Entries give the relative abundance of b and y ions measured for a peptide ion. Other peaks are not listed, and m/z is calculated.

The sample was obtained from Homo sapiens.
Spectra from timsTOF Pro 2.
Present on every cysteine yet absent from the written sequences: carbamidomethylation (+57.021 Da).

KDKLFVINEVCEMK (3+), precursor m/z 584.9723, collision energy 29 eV
372.224 40 b(3)
422.768 48 b(7)++
485.308 41 b(4)
511.736 30 y(8)++
561.270 47 y(9)++
567.227 16 y(4)
632.377 100 b(5)
666.295 30 y(5)
731.445 42 b(6)
795.338 34 y(6)
844.529 22 b(7)
909.380 39 y(7)
958.572 26 b(8)
1022.465 50 y(8)
1087.615 38 b(9)

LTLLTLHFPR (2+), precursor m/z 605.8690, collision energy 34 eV
272.172 38 y(2)
328.223 22 b(3)
419.240 29 y(3)
441.307 22 b(4)
556.299 75 y(4)
669.383 46 y(5)
770.431 100 y(6)
792.498 24 b(7)
883.515 42 y(7)
996.599 35 y(8)
1097.647 12 y(9)

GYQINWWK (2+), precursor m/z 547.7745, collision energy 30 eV
333.192 87 y(2)
349.151 78 b(3)
519.271 76 y(3)
633.314 100 y(4)
746.398 96 y(5)
874.457 93 y(6)

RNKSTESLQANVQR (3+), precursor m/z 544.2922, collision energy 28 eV
303.178 16 y(2)
358.196 8 y(6)++
358.688 36 b(6)++
399.246 21 b(3)
402.204 57 b(7)++
402.246 55 y(3)
458.746 7 b(8)++
486.278 22 b(4)
516.289 13 y(4)
522.775 36 y(9)++
558.294 7 b(10)++
587.326 100 y(5)
615.315 25 b(11)++
664.849 24 b(12)++
715.385 74 y(6)
716.369 23 b(6)
803.401 48 b(7)
828.469 19 y(7)
915.501 55 y(8)
916.485 28 b(8)
1044.543 20 y(9)
1115.580 7 b(10)